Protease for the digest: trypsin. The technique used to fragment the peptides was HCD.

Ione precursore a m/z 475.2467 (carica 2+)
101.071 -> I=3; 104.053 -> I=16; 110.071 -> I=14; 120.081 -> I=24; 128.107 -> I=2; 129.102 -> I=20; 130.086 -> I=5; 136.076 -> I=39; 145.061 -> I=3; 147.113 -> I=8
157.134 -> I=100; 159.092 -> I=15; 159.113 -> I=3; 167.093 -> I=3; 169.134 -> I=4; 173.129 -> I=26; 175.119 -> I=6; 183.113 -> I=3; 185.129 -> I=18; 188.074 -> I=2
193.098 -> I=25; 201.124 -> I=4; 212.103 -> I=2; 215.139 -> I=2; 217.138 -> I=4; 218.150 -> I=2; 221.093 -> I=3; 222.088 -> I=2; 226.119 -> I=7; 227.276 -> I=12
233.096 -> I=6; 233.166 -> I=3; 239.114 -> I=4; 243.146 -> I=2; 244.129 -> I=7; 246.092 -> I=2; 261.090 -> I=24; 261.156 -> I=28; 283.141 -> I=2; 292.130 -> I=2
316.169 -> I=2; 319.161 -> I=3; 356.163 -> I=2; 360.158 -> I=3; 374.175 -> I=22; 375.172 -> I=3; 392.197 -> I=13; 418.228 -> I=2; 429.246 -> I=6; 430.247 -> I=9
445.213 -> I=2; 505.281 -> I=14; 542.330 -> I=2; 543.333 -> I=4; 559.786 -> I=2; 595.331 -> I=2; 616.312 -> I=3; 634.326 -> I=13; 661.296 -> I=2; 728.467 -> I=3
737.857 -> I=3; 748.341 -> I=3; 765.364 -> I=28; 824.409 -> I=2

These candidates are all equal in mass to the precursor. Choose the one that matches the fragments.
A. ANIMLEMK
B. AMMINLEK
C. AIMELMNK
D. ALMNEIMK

C, i.e. AIMELMNK. b and y ion matches: 1 for A, 1 for B, 9 for C and 5 for D.

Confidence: confident
Marked peaks: 147.11: y1 | 261.16: y2 | 392.20: y3 | 505.28: y4 | 634.33: y5 | 765.36: y6 | 185.13: b2 | 316.17: b3 | 445.21: b4 | 129.10: y1-H2O | 130.09: y1-NH3 | 243.15: y2-H2O | 244.13: y2-NH3 | 375.17: y3-NH3 | 616.31: y5-H2O | 748.34: y6-NH3 | 157.13: a2 | 233.10: internal ME-CO | 246.09: internal MN | 261.09: internal ME | 356.16: internal IME-H2O | 374.18: internal IME | 104.05: M immonium